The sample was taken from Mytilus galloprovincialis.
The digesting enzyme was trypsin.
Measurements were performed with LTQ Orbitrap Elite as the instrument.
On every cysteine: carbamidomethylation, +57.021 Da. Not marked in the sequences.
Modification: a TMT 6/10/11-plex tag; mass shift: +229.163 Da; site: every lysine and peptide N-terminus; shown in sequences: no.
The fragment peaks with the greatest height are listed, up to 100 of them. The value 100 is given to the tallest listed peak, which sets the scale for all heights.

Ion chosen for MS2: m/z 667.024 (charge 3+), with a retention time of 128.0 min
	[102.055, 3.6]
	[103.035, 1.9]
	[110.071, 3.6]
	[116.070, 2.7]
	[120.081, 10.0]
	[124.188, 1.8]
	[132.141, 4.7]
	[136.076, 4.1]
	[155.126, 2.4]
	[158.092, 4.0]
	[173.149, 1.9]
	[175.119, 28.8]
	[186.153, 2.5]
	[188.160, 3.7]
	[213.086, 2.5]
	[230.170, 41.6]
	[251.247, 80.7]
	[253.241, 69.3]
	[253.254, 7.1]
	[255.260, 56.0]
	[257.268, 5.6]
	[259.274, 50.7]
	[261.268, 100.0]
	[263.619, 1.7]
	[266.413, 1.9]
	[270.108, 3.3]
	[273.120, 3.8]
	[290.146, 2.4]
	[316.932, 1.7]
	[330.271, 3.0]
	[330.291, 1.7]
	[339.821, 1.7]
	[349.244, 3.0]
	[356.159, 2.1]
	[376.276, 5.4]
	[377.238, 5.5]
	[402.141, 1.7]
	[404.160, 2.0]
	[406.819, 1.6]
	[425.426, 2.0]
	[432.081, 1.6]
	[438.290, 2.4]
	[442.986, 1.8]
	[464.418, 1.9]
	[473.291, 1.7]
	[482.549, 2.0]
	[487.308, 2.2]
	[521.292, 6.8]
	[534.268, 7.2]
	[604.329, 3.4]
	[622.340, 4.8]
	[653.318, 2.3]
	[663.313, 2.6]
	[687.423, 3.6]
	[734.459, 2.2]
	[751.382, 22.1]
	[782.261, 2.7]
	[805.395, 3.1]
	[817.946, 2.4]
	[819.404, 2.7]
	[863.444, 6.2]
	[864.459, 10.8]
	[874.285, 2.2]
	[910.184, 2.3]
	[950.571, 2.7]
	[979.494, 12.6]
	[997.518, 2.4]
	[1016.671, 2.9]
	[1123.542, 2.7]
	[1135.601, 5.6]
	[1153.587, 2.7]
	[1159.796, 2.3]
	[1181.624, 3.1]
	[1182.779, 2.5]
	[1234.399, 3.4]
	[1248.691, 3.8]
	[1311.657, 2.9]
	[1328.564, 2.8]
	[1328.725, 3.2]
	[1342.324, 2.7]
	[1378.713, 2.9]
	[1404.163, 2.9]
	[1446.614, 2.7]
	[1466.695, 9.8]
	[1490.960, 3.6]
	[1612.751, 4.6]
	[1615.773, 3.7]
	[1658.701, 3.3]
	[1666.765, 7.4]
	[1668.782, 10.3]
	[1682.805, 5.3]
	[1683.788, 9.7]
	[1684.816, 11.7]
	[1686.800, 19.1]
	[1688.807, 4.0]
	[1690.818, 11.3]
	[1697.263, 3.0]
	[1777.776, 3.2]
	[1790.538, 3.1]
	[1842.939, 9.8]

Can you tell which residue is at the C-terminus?
R = arginine.

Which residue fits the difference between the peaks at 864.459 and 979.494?
Here the gap is 115.035, a match for aspartate (D) with its residue mass of 115.027.

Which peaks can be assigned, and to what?
175.119 (y1) | 290.146 (y2) | 534.268 (y4) | 663.313 (y5) | 1135.601 (y7) | 1248.691 (y8) | 377.238 (b1) | 521.292 (b3) | 622.340 (b4) | 751.382 (b5) | 864.459 (b6) | 979.494 (b7) | 158.092 (y1-NH3) | 273.120 (y2-NH3) | 404.160 (y3-NH3) | 604.329 (b4-H2O) | 349.244 (a1) | 102.055 (immonium E) | 120.081 (immonium F) | 230.170 (tag ion)

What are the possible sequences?
FGSTEIDKELMDR (very strong)

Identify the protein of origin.
Tryptophan--tRNA ligase, cytoplasmic (MGAL_10B021588, A0A8B6CDT5), residues 48 to 60.